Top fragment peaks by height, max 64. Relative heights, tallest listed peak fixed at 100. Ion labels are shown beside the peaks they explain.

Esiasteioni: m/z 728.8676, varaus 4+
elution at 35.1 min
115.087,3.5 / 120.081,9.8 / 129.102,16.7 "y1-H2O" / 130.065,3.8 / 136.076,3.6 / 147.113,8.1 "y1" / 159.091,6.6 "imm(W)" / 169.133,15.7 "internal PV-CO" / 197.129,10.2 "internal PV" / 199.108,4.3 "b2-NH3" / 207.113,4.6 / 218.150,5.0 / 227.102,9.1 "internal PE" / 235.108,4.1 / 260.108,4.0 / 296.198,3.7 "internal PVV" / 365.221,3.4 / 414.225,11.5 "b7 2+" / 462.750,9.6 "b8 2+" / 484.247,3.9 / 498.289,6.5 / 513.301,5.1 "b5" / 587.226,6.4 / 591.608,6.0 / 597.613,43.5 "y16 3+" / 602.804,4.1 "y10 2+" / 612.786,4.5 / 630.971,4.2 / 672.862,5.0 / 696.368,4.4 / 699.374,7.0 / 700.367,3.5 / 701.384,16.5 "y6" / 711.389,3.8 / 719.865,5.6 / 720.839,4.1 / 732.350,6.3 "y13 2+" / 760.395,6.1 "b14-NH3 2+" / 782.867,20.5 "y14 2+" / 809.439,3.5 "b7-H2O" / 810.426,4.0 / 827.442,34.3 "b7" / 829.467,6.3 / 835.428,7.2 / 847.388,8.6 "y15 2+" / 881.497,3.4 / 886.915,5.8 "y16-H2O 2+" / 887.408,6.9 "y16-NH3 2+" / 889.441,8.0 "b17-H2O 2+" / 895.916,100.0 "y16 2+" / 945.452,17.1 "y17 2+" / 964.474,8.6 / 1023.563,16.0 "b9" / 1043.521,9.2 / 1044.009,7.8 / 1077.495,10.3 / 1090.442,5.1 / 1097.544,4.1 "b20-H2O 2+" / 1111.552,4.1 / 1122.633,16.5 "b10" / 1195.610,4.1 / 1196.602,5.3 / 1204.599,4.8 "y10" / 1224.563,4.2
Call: KSPLSWQPVVPETSGDSC[+57.0215]QKPQESLK (99%)
PTMs: carbamidomethylation on C18 | Monoisotopic mass: 2911.4386 Da | Precursor mass error: +0.9 ppm | Matched intensity: 69% | Cleavages seen: 11 of 25 | Order not shown by the fragments: K1-S5, W6-Q7, S14-D16, S17-K20, P21-L25

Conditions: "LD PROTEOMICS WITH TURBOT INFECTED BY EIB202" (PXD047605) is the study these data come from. This sample is of Scophthalmus maximus origin. Recorded for this sample: material: liver lipid droplets; time: 48 hours post-injection; treatment: PBS injection (control). Digested with trypsin. Note that the data were acquired on Q Exactive HF with HCD fragmentation.